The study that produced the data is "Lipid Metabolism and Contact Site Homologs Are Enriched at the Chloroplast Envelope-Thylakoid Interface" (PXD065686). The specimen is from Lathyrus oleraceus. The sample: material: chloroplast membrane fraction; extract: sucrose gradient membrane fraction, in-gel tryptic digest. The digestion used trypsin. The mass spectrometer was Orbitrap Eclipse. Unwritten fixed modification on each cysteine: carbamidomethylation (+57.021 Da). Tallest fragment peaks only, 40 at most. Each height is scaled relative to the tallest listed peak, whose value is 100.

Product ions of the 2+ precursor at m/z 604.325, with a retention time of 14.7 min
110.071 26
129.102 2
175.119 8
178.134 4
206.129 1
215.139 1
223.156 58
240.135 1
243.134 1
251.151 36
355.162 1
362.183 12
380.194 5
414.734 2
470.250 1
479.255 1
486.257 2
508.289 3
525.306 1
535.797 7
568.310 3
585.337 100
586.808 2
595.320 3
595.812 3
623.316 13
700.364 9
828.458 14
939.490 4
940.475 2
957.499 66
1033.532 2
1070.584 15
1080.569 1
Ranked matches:
1. HIEKDPALER (very strong, 99%)
Modified residues: none
Molecular formula: C52H86N16O17
Calculated mass: 1206.6357 Da
Explained intensity: 96%
Bond coverage: 6 of 9
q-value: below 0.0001
Observed mass: 1206.635 Da
Order not fixed by the main ion series: P6-E9
Fragment assignments: 110.07: immonium H | 175.12: y_1 | 215.14: int(IE-CO) | 223.16: a_2 | 243.13: int(IE) | 251.15: b_2 | 362.18: b_3-H2O | 380.19: b_3 | 414.73: y_7 2+ | 470.25: y_8-H2O 2+ | 479.26: y_8 2+ | 486.26: int(IEKD) | 508.29: b_4 | 535.80: y_9 2+ | 568.31: y_5-NH3 | 585.34: y_5 | 595.32: precursor-H2O 2+ | 595.81: precursor-NH3 2+ | 623.32: b_5 | 700.36: y_6 | 828.46: y_7 | 939.49: y_8-H2O | 940.48: y_8-NH3 | 957.50: y_8 | 1033.53: b_9 | 1070.58: y_9